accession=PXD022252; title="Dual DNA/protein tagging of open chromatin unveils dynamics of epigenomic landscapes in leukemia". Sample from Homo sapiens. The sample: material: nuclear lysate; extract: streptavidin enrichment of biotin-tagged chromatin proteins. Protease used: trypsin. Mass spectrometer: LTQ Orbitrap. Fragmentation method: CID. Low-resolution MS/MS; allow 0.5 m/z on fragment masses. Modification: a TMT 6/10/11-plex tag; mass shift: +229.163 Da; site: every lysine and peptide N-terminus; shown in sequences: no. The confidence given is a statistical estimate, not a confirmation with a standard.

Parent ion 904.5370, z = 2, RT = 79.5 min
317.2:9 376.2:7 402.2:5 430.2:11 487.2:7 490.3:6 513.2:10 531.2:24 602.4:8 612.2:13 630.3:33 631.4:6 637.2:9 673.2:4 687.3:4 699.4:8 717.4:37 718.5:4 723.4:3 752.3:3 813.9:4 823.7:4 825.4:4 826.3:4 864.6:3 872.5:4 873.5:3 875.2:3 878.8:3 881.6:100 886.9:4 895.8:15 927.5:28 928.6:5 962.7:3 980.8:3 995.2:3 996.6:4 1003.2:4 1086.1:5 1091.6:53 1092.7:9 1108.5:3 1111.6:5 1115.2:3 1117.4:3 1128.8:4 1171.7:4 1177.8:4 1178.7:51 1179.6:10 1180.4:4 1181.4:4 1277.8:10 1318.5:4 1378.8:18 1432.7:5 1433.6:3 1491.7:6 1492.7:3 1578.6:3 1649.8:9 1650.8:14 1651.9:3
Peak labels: {"376.2": "y1 +K", "490.3": "y2 +N", "637.2": "y3 +F", "881.6": "y5 +PF", "1091.6": "y7 +PI", "1178.7": "y8 +S", "1277.8": "y9 +V", "1378.8": "y10 +T", "317.2": "b1 +S", "430.2": "b2 +I", "531.2": "b3 +T", "630.3": "b4 +V", "717.4": "b5 +S", "927.5": "b7 +PI", "1171.7": "b9 +PF", "1432.7": "b11 +FN", "513.2": "b3-18", "699.4": "b5-18", "402.2": "a2", "602.4": "a4", "996.6": "a8", "895.8": "precursor-18^2+", "631.4": "b4 iso1", "718.5": "b5 iso1", "928.6": "b7 iso1", "1092.7": "y7 iso1", "1179.6": "y8 iso1", "1433.6": "b11 iso1"}
Peptide: SITVSPIPFFNK - 99%
Modified residues: only the fixed ones | Molecular formula: C81[13C]8H140N16[15N]2O21 | Error: -3.0 ppm | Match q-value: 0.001 | Species: Homo sapiens | Precursor neutral mass: 1807.059 Da